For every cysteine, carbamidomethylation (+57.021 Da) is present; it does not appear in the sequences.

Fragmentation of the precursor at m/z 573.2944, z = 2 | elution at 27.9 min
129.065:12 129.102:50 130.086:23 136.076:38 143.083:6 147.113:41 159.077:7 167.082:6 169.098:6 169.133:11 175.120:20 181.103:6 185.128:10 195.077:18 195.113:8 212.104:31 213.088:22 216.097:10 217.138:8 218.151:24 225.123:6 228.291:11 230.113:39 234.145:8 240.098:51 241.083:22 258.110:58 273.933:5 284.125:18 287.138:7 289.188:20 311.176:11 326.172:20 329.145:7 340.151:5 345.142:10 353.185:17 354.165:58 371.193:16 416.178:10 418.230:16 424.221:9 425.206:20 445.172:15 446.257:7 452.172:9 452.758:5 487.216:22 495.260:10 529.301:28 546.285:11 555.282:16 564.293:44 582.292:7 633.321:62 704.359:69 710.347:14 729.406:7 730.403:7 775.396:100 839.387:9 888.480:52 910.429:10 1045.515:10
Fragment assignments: y1 at 147.11; y2 at 218.15; y3 at 289.19; y4 at 418.23; y5 at 546.29; y6 at 633.32; y7 at 704.36; y8 at 775.40; y9 at 888.48; b2 at 258.11; b3 at 371.19; y1-H2O at 129.10; y1-NH3 at 130.09; b2-H2O at 240.10; b2-NH3 at 241.08; b3-H2O at 353.19; b3-NH3 at 354.17; b4-H2O at 424.22; b4-NH3 at 425.21; b5-H2O at 495.26; b6-H2O at 582.29; b7-H2O at 710.35; b8-H2O at 839.39; b9-H2O at 910.43; a2 at 230.11; precursor-H2O++ at 564.29; int. AA at 143.08; int. AS at 159.08; int. IA at 185.13; int. SQ at 216.10; int. ASQ at 287.14; int. QEA at 329.15; int. SQE at 345.14; int. ASQE at 416.18
Putative peptide: QEIAASQEAAK - confident
Modifications: none
Theoretical neutral mass: 1144.5724 Da
Cleavages seen: 9 of 10
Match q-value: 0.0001
From protein: Mitochondria-associated granulocyte macrophage CSF signaling molecule (692951, Q2F5Q0)
Taxon: Bombyx mori
Neutral mass: 1144.574 Da

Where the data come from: Sample source (organism): Bombyx mori. The digest was prepared with trypsin. Spectra were acquired by HCD fragmentation; the instrument was Orbitrap Exploris 480.